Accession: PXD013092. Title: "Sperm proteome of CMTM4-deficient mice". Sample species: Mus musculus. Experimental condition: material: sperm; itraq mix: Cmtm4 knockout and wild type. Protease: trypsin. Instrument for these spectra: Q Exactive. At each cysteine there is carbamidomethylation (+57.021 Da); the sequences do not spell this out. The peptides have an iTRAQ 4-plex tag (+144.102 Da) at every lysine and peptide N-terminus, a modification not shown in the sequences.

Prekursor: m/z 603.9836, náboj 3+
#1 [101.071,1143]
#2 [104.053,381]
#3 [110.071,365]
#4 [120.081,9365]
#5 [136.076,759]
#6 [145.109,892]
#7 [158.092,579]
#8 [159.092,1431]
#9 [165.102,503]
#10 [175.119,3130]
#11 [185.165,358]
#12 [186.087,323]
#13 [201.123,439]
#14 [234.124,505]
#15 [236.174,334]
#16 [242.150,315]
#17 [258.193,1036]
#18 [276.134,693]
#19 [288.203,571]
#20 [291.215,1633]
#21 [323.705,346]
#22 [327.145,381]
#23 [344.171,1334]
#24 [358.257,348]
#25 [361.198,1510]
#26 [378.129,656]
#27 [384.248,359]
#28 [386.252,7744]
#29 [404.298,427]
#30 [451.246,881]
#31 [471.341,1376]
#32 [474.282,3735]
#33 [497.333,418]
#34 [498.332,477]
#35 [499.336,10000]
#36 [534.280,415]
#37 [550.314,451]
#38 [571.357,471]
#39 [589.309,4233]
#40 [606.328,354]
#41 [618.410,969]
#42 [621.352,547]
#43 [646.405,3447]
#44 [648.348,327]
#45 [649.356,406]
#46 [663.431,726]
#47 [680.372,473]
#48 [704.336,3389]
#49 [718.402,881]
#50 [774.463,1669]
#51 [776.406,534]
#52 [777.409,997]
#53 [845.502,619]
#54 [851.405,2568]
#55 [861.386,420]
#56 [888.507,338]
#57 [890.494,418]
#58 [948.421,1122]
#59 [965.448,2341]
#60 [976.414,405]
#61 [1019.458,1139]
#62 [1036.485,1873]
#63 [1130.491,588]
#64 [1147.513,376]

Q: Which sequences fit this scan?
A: LQIFQANFDDLWR, near certain, 99%

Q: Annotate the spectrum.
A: 175.12 y1; 361.20 y2; 474.28 y3; 589.31 y4; 704.34 y5; 851.41 y6; 965.45 y7; 1036.49 y8; 258.19 b1; 386.25 b2; 499.34 b3; 646.41 b4; 774.46 b5; 845.50 b6; 158.09 y1-17; 344.17 y2-17; 948.42 y7-17; 1019.46 y8-17; 1147.51 y9-17; 358.26 a2; 471.34 a3; 618.41 a4; 186.09 internal AN; 242.15 internal QI; 276.13 internal FQ; 378.13 internal FDD; 101.07 Imm-Q; 120.08 Imm-F; 159.09 Imm-W; 145.11 whole tag

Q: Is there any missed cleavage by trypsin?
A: It has none.

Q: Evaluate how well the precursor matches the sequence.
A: Calculated m/z 603.9850 implies an error of -2.3 ppm.

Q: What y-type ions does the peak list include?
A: y1, y2, y3, y4, y5, y6, y7 and y8.

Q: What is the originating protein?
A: Dynein axonemal heavy chain 8 (Dnah8, Q91XQ0), residues 1475 to 1487.